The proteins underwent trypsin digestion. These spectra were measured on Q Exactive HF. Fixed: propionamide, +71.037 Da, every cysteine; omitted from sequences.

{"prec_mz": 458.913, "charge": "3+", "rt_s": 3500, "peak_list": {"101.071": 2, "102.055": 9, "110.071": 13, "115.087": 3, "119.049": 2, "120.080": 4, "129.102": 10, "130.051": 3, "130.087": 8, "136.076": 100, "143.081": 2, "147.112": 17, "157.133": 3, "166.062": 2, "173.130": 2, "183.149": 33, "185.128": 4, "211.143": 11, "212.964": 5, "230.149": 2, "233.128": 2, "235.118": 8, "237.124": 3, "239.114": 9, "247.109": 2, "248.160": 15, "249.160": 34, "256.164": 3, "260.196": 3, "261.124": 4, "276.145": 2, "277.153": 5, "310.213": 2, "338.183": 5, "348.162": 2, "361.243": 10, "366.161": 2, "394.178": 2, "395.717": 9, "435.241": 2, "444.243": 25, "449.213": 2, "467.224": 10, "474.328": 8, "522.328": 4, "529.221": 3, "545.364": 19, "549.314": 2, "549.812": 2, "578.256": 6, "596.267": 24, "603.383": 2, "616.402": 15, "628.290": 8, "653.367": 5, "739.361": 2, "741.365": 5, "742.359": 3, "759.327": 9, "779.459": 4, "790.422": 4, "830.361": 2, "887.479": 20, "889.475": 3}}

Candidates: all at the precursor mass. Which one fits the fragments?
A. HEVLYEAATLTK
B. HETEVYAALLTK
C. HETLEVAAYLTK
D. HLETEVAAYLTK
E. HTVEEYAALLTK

Answer: E (HTVEEYAALLTK). Ion types: b and y; matched: 3 for A, 10 for B, 3 for C, 3 for D and 13 for E.

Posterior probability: 0.99
Labelled peaks:
- imm E, 102.055
- imm H, 110.071
- internal AA-CO, 115.087
- y1-H2O, 129.102
- y1-NH3, 130.087
- imm Y, 136.076
- internal AA, 143.081
- y1, 147.112
- internal AL-CO, 157.133
- internal AL, 185.128
- y2-H2O, 230.149
- b2, 239.114
- y2, 248.160
- internal AAL, 256.164
- b3, 338.183
- y3, 361.243
- b4-H2O, 449.213
- b4, 467.224
- y4, 474.328
- y5, 545.364
- b5-H2O, 578.256
- b5, 596.267
- y6, 616.402
- b6, 759.327
- y7, 779.459
- b7, 830.361
Further peaks fit a co-eluting peptide: IYPLPHMYVIK, 3+, precursor 458.59. Ions: y2 260.196, b2 277.153, y4 522.328, y5 653.367, y6 790.422, y7 887.479